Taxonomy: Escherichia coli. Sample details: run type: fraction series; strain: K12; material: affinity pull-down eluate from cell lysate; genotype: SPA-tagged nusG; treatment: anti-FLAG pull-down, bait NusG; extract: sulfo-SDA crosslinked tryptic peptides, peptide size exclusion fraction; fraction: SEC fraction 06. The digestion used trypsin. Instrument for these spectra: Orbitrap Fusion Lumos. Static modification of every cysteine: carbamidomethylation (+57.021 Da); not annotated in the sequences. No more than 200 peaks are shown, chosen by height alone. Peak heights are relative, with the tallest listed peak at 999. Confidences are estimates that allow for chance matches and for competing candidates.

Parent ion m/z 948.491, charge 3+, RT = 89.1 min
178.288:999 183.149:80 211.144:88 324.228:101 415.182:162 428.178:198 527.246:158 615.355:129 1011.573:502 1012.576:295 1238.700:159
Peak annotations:
* 615.355 = y_6
* 1011.573 = y_9 +PLW
* 1238.700 = y_11 +NI
* 415.182 = b_4
* 324.228 = int IPL
* 1012.576 = y_9 iso1
Best match: DALDIASDYENISVVNIPLWGGVVQR
Match probability: 0.60
Observed mass: 2842.451 Da